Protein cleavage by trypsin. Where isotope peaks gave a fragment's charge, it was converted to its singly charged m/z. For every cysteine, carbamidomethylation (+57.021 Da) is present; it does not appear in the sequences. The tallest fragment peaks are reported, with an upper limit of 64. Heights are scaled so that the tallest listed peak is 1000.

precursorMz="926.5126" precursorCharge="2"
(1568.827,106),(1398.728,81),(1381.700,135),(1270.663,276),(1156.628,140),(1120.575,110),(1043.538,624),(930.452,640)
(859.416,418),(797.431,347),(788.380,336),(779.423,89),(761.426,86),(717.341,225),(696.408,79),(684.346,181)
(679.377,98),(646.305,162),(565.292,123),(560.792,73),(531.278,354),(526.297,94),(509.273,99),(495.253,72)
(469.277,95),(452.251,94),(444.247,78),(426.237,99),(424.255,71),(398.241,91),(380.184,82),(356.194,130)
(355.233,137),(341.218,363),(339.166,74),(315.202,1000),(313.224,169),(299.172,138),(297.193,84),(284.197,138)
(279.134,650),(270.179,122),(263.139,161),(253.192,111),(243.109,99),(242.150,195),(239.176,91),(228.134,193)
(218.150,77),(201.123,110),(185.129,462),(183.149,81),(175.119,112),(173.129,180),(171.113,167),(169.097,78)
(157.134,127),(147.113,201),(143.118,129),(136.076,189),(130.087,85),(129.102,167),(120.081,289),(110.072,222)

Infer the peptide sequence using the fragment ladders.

With a charge of 2+, the precursor at m/z 926.5126 amounts to 1851.011 Da as a neutral molecule.

y ladder (C-terminus first), start = water + proton (19.018):
y1 147.113: +128.095 = K
y2 218.150: +71.037 = A
y3 315.202: +97.052 = P
y4 444.247: +129.045 = E
y5 531.278: +87.031 = S
y6 646.305: +115.027 = D
y7 717.341: +71.036 = A
y8 788.380: +71.039 = A
y9 859.416: +71.036 = A
y10 930.452: +71.036 = A
y11 1043.538: +113.086 = L/I
y12 1156.628: +113.090 = L/I
y13 1270.663: +114.035 = N
y14 1398.728: +128.065 = Q
y16 1568.827: +170.099 = a gap, perhaps A + V, or G + L/I
Delta (MH+ - last y): 283.19 = an open gap

b-ion series, N-terminus onward, starting at 1.007 (a proton):
b2 185.129: +184.122 = a gap, perhaps A + L/I
b3 284.197: +99.068 = V
b4 341.218: +57.021 = G
b? 696.408: +355.190 = an open gap

b 341.218 plus y 1398.728 differs from the neutral mass plus two protons by 113.08 = L/I

The steps fix (184.122 Da)VGLQNLLAAAADSEPAK, where a mass stands for residues that they leave open. I and L are not distinguished.

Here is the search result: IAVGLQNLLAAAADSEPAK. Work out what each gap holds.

184.122: IA, 184.121 by calculation
Whole peptide: calculated 1851.010 Da, measured 1851.011.

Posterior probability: 0.99
Ions assigned: {"y1": 147.113, "y2": 218.150, "y3": 315.202, "y4": 444.247, "y5": 531.278, "y6": 646.305, "y7": 717.341, "y8": 788.380, "y9": 859.416, "y10": 930.452, "y11": 1043.538, "y12": 1156.628, "y13": 1270.663, "y14": 1398.728, "y16": 1568.827, "b2": 185.129, "b3": 284.197, "b4": 341.218, "b7": 696.408, "y1-H2O": 129.102, "y1-NH3": 130.087, "y2-NH3": 201.123, "y3-H2O": 297.193, "y4-H2O": 426.237, "y14-NH3": 1381.700, "b7-NH3": 679.377, "a2": 157.134, "a4": 313.224, "internal AV-CO": 143.118, "internal PA": 169.097, "internal AV": 171.113, "internal NL": 228.134, "internal LQ": 242.150, "internal QN": 243.109, "internal VGL": 270.179, "internal GLQ": 299.172, "internal LQN": 356.194, "internal VGLQ": 398.241, "internal LQNL": 469.277}